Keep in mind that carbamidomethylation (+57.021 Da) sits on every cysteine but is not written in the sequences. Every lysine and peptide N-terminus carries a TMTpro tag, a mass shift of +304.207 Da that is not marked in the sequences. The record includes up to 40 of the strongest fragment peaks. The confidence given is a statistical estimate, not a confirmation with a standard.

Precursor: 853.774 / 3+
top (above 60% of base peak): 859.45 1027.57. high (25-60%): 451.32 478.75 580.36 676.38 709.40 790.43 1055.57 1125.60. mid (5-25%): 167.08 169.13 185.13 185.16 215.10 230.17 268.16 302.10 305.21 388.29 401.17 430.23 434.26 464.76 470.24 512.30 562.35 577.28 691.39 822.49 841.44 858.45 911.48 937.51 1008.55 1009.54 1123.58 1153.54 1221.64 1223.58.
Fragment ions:
451.32: y1
580.36: y2
709.40: y3
822.49: y4
937.51: y5
1008.55: y6
1123.58: y7
434.26: b1
676.38: b3
790.43: b4
1153.54: b7
562.35: y2-18
691.39: y3-18
859.45: b5-98
1055.57: b7-98
185.13: int. AI
215.10: int. VD
268.16: int. PVA
302.10: int. DAD
401.17: int. VDAD
305.21: tag ion
Best candidate: EELNS[+79.9663]PVAIVDADLEEK
Assignment confidence: 0.99
Also possible: none
Monoisotopic mass: 2558.3014 Da; Explained intensity: 56%; Bond coverage: 11 of 16; Order not fixed by the main ion series: E2-L3, S5-V7, A8-V10

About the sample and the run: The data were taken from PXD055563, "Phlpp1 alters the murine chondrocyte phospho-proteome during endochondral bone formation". The sample originates from Mus musculus. Digest: trypsin. MS used: Orbitrap Fusion Lumos.